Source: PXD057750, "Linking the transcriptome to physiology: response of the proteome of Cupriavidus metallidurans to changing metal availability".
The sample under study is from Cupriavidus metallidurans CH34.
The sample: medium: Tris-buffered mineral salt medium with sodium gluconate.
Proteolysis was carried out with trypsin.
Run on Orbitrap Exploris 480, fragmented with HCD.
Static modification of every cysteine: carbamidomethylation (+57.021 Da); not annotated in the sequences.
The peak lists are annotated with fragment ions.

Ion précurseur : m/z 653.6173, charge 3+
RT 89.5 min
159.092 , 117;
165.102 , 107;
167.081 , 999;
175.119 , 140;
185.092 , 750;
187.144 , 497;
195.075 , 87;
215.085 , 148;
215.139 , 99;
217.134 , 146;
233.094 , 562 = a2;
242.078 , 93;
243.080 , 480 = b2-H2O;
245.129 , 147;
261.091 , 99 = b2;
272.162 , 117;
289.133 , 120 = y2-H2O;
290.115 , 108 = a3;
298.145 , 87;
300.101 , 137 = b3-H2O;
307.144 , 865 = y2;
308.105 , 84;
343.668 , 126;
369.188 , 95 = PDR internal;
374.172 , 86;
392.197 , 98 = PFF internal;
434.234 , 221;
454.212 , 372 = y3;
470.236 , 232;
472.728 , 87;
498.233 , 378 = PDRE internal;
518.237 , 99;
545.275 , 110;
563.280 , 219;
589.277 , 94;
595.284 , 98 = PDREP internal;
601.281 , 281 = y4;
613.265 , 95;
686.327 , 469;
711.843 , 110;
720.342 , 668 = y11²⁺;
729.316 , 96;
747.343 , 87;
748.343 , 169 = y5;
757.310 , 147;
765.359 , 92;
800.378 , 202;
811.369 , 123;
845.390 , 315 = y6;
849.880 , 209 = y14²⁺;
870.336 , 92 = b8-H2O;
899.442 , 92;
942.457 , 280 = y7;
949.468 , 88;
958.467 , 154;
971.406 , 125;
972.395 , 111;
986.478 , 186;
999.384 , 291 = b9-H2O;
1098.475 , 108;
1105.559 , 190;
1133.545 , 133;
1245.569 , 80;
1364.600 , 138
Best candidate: EMGSDPDREPPFFFCK (near certain)
Modified residues: only the fixed ones | Formula: C87H123N21O27S2 | Share of listed intensity explained: 43% | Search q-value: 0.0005 | Protein: Probable 2-keto-4-pentenoate hydratase / 2-oxohepta-3-ene-1,7-dioic acid hydratase (Catechol pathway) oxidoreductase protein (Rmet_0279, Q1LRR1) | Protein's organism: Cupriavidus metallidurans | Measured neutral mass: 1957.830 Da